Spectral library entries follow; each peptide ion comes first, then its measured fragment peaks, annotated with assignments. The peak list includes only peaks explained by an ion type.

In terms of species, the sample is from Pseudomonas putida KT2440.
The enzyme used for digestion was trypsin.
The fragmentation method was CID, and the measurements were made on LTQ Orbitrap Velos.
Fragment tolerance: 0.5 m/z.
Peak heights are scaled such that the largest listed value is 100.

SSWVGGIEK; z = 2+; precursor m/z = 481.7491
159.1 9 [immonium W]
175.1 8 [b2]
276.3 3 [y2]
343.3 37 [b3-H2O]
361.2 29 [b3]
362.2 3 [b3 isotope]
389.4 3 [y3]
394.9 79 [y7^2]
432.2 11 [a4]
438.4 6 [y8^2]
442.2 11 [b4-H2O]
446.2 10 [y4]
499.2 2 [b5-H2O]
503.3 100 [y5]
504.2 21 [y5 isotope]
517.2 4 [b5]
602.3 70 [y6]
603.3 17 [y6 isotope]
788.4 51 [y7]
789.4 18 [y7 isotope]
816.4 3 [b8]
Match confidence: 99%